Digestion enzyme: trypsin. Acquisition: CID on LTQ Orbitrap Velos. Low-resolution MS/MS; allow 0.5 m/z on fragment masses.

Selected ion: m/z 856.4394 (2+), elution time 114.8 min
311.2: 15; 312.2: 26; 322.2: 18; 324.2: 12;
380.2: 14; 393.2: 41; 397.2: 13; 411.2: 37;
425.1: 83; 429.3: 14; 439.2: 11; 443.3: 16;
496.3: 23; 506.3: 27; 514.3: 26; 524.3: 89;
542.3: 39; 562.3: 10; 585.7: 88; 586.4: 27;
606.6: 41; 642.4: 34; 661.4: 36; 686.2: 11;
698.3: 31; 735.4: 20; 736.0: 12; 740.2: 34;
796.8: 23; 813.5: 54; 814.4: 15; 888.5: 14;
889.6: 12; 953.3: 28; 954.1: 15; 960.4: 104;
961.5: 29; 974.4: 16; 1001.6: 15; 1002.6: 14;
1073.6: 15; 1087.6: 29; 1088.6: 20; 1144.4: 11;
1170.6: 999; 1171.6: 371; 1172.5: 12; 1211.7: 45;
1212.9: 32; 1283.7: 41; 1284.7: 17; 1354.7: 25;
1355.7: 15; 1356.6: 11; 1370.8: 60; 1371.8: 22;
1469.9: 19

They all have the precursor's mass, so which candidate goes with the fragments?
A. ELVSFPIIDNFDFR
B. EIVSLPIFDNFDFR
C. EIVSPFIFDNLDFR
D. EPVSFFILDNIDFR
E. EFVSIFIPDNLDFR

Answer: B

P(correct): 99%
Identified fragments:
  322.2 y2 +FR
  698.3 y5 +NFD
  813.5 y6 +D
  960.4 y7 +F
  1170.6 y9 +PI
  585.7 y9^2
  1283.7 y10 +L
  642.4 y10^2
  1370.8 y11 +S
  542.3 b5
  411.2 b4-H2O
  524.3 b5-H2O
  514.3 a5
  814.4 y6 iso1
  961.5 y7 iso1
  1171.6 y9 iso1
  1284.7 y10 iso1
  1371.8 y11 iso1